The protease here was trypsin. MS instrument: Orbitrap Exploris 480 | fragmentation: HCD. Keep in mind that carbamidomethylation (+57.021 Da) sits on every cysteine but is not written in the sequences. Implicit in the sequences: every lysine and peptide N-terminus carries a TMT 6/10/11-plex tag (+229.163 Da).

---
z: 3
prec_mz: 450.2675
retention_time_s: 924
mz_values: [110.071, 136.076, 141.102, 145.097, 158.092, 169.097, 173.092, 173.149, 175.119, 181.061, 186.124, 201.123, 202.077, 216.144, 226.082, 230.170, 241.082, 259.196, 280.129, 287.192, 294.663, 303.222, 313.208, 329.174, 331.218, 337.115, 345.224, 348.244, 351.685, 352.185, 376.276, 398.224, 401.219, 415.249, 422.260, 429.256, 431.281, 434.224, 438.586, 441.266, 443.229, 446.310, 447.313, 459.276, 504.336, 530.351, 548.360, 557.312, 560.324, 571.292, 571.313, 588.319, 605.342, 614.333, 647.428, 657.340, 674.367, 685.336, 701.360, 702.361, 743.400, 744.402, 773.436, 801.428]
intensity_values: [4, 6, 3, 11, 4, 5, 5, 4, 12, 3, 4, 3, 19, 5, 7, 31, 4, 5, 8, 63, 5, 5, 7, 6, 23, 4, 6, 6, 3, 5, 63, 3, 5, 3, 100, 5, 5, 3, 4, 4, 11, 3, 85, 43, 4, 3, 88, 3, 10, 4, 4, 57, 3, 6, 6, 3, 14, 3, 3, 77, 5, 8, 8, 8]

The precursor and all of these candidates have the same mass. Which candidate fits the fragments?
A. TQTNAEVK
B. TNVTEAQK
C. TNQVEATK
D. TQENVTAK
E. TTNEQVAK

The answer is TQENVTAK, option D. Matched b and y ions by option: 5 for A, 3 for B, 4 for C, 9 for D and 3 for E.

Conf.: confident
Assigned peaks:
145.10	internal-TA-CO
173.09	internal-TA
201.12	internal-VT
230.17	intact tag
303.22	a1
331.22	b1
376.28	y1
431.28	a2
441.27	b2-H2O
447.31	y2
459.28	b2
530.35	y3-H2O
548.36	y3
560.32	a3
571.29	b3-NH3
588.32	b3
647.43	y4
674.37	a4
685.34	b4-NH3
702.36	b4
773.44	a5
801.43	b5